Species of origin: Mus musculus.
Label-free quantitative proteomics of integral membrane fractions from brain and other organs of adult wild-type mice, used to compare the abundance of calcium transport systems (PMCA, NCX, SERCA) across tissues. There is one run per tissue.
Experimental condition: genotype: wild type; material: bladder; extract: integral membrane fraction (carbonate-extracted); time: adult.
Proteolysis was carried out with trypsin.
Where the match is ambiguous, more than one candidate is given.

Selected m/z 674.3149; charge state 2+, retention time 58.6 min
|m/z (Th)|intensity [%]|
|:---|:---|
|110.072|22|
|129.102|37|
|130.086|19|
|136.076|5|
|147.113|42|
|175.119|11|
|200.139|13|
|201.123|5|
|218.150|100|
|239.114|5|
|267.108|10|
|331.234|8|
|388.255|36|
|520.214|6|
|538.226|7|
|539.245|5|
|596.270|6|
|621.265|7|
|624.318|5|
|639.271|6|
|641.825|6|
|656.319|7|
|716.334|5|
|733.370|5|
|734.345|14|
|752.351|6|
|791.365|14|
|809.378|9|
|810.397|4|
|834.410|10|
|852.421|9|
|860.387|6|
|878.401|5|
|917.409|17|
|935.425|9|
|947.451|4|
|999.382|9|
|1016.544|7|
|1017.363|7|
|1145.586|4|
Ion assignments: 147.113 -> y1 +K | 218.150 -> y2 +A | 331.234 -> y3 +I | 388.255 -> y4 +G | 539.245 -> y5 +C(triox) | 596.270 -> y6 +G | 810.397 -> y8 +TL | 947.451 -> y9 +H | 538.226 -> b5 | 639.271 -> b6 +T | 752.351 -> b7 +L | 809.378 -> b8 +G | 129.102 -> y1-H2O | 130.086 -> y1-NH3 | 200.139 -> y2-H2O | 201.123 -> y2-NH3 | 520.214 -> b5-H2O | 621.265 -> b6-H2O | 734.345 -> b7-H2O | 791.365 -> b8-H2O | 999.382 -> b10-H2O | 239.114 -> int HT | 110.072 -> Imm-H
Ranking:
1. EGDVHTLGC(triox)GIAK 90%
PTMs: trioxidation on C9; Calculated mass: 1346.6136 Da; Error: +1.2 ppm; Share of listed intensity explained: 75%; Backbone bonds with an ion: 9 of 12; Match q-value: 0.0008; Protein match: Integrin alpha-V (Itgav, P43406); Position in protein: 892-904; Precursor neutral mass: 1346.615 Da